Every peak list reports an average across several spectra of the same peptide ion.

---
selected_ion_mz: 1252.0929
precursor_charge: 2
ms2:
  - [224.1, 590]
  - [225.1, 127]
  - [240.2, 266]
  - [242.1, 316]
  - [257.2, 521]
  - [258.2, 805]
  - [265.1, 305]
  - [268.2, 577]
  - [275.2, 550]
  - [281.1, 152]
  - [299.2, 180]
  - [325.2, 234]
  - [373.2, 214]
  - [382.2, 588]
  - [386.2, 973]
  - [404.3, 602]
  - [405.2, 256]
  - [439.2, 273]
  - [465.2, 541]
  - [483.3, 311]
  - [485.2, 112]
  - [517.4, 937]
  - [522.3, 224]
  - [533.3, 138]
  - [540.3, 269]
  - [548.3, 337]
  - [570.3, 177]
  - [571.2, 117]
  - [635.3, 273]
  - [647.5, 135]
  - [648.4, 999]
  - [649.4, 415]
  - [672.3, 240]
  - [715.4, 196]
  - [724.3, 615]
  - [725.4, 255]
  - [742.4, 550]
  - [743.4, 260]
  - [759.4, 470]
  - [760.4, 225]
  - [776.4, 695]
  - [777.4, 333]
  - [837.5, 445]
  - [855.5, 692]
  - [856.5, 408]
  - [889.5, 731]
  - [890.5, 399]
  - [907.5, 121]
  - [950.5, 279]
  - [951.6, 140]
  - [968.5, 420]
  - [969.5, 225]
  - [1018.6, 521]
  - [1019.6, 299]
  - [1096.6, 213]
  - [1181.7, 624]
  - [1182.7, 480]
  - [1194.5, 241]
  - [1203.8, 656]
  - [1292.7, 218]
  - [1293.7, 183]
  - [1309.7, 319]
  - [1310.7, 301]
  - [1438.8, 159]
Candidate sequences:
- S(+79.97)PTGGTTSALLQQYELQMLEQK | 0.95
Theoretical neutral mass: 2502.1713 Da
Bonds covered: 10 of 21
Order taken from the database: S1-P2, T3-Q12, Q21-K22
Fragment ions:
- 257.2: y2-H2O
- 265.1: b2
- 268.2: b3-H3PO4
- 275.2: y2
- 325.2: b4-H3PO4
- 382.2: b5-H3PO4
- 404.3: y3
- 483.3: b6-H3PO4
- 517.4: y4
- 648.4: y5
- 649.4: y5 13C
- 742.4: b9-H3PO4
- 743.4: b9-H3PO4 13C
- 776.4: y6
- 777.4: y6 13C
- 855.5: b10-H3PO4
- 856.5: b10-H3PO4 13C
- 889.5: y7
- 890.5: y7 13C
- 968.5: b11-H3PO4
- 969.5: b11-H3PO4 13C
- 1018.6: y8
- 1019.6: y8 13C
- 1096.6: b12-H3PO4
- 1181.7: y9
- 1182.7: y9 13C
- 1194.5: b12
- 1292.7: y10-NH3
- 1293.7: y10-NH3 13C
- 1309.7: y10
- 1310.7: y10 13C

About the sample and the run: The sample comes from Zea mays. Spectra were acquired by HCD fragmentation. Fragment m/z values are accurate only to about 0.5.